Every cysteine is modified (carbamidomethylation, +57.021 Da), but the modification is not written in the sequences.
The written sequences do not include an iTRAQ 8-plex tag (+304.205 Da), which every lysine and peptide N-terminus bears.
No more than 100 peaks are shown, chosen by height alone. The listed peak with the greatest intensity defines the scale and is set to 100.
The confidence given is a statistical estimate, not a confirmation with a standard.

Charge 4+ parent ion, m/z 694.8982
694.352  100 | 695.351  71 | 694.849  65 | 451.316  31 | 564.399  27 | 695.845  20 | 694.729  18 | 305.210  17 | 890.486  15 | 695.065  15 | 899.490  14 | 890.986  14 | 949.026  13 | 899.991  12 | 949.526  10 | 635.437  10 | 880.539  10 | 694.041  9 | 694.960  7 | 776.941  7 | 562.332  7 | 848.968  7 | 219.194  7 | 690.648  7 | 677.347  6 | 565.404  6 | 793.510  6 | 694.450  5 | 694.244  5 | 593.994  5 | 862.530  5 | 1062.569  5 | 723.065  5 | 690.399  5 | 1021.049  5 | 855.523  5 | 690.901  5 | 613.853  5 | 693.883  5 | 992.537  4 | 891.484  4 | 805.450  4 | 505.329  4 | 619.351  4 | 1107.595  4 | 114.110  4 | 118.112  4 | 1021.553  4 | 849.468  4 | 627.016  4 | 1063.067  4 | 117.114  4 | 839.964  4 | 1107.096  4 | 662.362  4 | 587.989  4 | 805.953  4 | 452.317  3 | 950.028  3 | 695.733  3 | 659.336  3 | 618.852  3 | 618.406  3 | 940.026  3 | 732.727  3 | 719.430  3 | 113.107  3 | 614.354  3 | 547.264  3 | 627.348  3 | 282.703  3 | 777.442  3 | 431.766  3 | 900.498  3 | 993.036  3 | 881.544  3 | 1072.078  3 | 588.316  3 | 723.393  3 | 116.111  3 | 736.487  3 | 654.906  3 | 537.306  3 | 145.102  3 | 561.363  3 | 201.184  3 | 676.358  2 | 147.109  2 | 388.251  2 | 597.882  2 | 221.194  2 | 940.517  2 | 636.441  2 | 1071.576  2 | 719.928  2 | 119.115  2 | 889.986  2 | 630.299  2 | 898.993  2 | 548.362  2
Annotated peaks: {"451.316": "y1", "564.399": "y2", "282.703": "y2^2", "635.437": "y3", "736.487": "y4", "793.510": "y5", "880.539": "y6", "505.329": "b2", "618.406": "b3", "597.882": "b6^2", "654.906": "b7^2", "719.430": "b8^2", "776.941": "b9^2", "805.450": "b10^2", "848.968": "b11^2", "899.490": "b12^2", "949.026": "b13^2", "992.537": "b14^2", "1021.049": "b15^2", "1071.576": "b16^2", "1107.096": "b17^2", "388.251": "y5-18^2", "862.530": "y6-18", "431.766": "y6-18^2", "839.964": "b11-18^2", "890.486": "b12-18^2", "940.026": "b13-18^2", "1062.569": "b16-18^2", "690.399": "precursor-18^4", "690.648": "precursor-17^4", "305.210": "whole tag", "113.107": "reporter ion", "114.110": "reporter ion", "116.111": "reporter ion", "117.114": "reporter ion", "118.112": "reporter ion", "119.115": "reporter ion", "452.317": "y1 13C", "565.404": "y2 13C", "636.441": "y3 13C", "690.901": "precursor-17^4 13C", "719.928": "b8^2 13C", "777.442": "b9^2 13C", "805.953": "b10^2 13C", "849.468": "b11^2 13C", "881.544": "y6 13C", "890.986": "b12-18^2 13C", "891.484": "b12-18^2 13C2", "899.991": "b12^2 13C", "900.498": "b12^2 13C2", "949.526": "b13^2 13C", "950.028": "b13^2 13C2", "993.036": "b14^2 13C", "1021.553": "b15^2 13C", "1063.067": "b16-18^2 13C", "1072.078": "b16^2 13C", "1107.595": "b17^2 13C"}
Likeliest peptide: TVISGKNEDGSTVSGTALK
ID confidence: 99%
Elemental formula: C98[13C]21H206N31[15N]3O40
Theoretical neutral mass: 2775.5746 Da
Precursor mass error: -3.9 ppm
Bond coverage: 15 of 18
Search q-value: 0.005
Observed mass: 2775.564 Da
Peptide ends: one end was not made by the enzyme

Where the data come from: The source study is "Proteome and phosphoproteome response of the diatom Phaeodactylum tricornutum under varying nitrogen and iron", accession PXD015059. In terms of species, the sample is from Phaeodactylum tricornutum. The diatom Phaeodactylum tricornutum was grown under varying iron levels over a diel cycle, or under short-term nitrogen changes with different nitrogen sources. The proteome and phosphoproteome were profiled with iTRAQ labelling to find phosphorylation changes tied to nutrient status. The sample: material: cells. Cleavage enzyme: trypsin. Note that the instrument was LTQ Orbitrap Velos.